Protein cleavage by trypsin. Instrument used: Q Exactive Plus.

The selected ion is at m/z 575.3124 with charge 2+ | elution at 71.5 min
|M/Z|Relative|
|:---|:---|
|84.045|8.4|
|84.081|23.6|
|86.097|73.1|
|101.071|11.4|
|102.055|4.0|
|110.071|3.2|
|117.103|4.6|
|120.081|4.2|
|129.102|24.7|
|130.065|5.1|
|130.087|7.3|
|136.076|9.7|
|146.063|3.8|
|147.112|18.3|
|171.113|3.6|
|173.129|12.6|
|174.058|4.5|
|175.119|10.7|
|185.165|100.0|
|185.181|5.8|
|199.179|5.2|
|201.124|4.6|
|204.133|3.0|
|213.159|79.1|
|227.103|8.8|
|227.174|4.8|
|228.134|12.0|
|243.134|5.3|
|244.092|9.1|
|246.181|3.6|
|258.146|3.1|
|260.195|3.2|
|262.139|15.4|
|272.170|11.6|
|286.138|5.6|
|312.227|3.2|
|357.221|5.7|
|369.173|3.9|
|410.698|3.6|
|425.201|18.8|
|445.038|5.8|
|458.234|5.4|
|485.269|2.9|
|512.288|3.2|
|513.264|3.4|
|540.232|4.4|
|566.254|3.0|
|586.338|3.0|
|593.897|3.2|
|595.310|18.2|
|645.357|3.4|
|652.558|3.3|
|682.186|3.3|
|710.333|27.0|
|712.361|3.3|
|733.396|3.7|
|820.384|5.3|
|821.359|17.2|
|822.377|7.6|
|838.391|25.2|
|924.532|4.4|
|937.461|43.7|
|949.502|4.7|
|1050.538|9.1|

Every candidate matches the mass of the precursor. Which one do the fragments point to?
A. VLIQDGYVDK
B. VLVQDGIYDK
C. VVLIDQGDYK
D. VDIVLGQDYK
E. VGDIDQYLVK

VLVQDGIYDK, choice B.

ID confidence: 0.99
Fragment annotation: a2 at 185.165, b2 at 213.159, imm L/I at 86.097, y8 at 937.461, y6 at 710.333, y7 at 838.391, y1-H2O at 129.102, imm K-NH3 at 84.081, y3 at 425.201, y1 at 147.112, y5 at 595.310, y7-NH3 at 821.359, y2 at 262.139, internal VQ at 228.134, imm Q at 101.071, imm Y at 136.076, y9 at 1050.538, internal QD at 244.092, imm Q-NH3 at 84.045, y1-NH3 at 130.087, internal DGI at 286.138, y7-H2O at 820.384, y7-H2O^2+ at 410.698, internal GI at 171.113, b3 at 312.227